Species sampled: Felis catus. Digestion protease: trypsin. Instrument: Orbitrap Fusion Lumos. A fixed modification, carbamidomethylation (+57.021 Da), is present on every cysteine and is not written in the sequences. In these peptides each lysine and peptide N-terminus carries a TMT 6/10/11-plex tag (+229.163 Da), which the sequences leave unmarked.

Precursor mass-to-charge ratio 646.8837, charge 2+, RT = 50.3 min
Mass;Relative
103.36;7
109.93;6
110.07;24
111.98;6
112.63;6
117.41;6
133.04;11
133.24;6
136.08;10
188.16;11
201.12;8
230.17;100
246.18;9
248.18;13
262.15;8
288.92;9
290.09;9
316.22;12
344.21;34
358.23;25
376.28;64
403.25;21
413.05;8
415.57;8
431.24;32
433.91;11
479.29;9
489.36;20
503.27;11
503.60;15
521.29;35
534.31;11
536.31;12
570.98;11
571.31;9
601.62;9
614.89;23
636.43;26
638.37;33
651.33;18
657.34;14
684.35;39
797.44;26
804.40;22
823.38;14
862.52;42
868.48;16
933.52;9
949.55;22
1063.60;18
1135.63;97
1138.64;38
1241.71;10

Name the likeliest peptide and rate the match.
NSPEFLK - secure, 99%

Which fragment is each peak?
y1 +K 376.28, y2 +L 489.36, y3 +F 636.43, y5 +PE 862.52, y6 +S 949.55, b1 +N 344.21, b2 +S 431.24, b4 +PE 657.34, b5 +F 804.40, a1 316.22, a2 403.25, precursor-NH3^2 638.37, whole tag 230.17

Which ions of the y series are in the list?
y1, y2, y3, y5 and y6.